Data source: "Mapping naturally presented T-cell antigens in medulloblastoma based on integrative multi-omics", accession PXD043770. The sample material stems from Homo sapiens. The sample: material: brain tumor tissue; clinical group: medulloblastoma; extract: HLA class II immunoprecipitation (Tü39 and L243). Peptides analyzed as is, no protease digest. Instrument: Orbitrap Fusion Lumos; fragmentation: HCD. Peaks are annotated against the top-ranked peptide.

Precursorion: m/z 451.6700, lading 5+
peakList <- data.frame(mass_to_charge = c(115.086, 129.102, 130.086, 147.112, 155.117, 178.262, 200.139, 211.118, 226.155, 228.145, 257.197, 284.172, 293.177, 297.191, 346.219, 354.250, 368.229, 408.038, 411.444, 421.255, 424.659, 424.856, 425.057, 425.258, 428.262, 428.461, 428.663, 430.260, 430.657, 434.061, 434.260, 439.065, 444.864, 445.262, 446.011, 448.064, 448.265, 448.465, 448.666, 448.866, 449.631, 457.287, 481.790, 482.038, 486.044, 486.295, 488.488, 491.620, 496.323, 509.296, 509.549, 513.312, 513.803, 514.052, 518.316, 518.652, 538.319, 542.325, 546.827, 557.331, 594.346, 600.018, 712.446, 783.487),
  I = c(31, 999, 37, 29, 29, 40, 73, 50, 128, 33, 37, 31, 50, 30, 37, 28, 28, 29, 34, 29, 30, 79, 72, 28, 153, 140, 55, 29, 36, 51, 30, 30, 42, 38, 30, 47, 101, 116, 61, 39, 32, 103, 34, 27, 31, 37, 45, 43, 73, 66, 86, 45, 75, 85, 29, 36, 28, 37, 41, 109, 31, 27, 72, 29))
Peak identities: 211.118 (b2-NH3), 228.145 (b2), 284.172 (b5-H2O²⁺), 293.177 (b5²⁺), 448.064 (precursor-H2O⁵⁺), 448.265 (precursor-NH3⁵⁺), 448.465 (precursor-NH3⁵⁺+i), 448.666 (precursor-NH3⁵⁺+2i), 448.866 (precursor-NH3⁵⁺+3i), 457.287 (b4), 513.312 (y10²⁺), 557.331 (y16³⁺), 600.018 (y17³⁺), 712.446 (y6), 783.487 (y7)
Likeliest peptide: ARTKQTARKSTGGKAPRKQLA, 90%
Precursor error: -0.2 ppm | Matched intensity: 22% | Bond coverage: 6 of 20 | Precursor neutral mass: 2253.314 Da | Residues whose order the peaks leave open: A1-R2, T3-K4, T6-T11, G12-K14, P16-A21